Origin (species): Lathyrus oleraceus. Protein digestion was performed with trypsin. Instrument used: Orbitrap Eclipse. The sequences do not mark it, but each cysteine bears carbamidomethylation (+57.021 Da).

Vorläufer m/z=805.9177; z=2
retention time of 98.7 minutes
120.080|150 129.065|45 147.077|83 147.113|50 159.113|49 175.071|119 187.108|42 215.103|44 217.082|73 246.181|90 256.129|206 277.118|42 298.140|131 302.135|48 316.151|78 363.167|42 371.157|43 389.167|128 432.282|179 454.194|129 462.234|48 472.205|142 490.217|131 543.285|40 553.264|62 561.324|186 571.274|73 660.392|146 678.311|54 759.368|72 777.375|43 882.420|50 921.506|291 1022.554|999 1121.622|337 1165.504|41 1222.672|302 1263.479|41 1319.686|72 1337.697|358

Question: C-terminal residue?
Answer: Lysine, symbol K.

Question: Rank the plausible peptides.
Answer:
  SSVDTVTNFVESVVK (99%)

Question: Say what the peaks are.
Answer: immonium F = 120.080, a2 = 147.077, y1 = 147.113, internal SV-28 = 159.113, b2 = 175.071, internal SV = 187.108, internal VD = 215.103, internal DT = 217.082, y2 = 246.181, b3-18 = 256.129, internal VDT-18 = 298.140, internal SVD = 302.135, internal VDT = 316.151, internal TNF = 363.167, b4-18 = 371.157, b4 = 389.167, y4 = 432.282, internal VTNF = 462.234, b5-18 = 472.205, b5 = 490.217, y5 = 561.324, b6-18 = 571.274, y6 = 660.392, y8 = 921.506, y9 = 1022.554, y10 = 1121.622, y11 = 1222.672, y12-18 = 1319.686, y12 = 1337.697

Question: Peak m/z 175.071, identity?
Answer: The peak at m/z 175.071 comes from b2, that is, the first 2 residues (SS), charge 1+.

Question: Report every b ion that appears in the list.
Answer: b2, b4 and b5.

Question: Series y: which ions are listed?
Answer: y1, y2, y4, y5, y6, y8, y9, y10, y11 and y12.

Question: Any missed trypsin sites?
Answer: None were missed.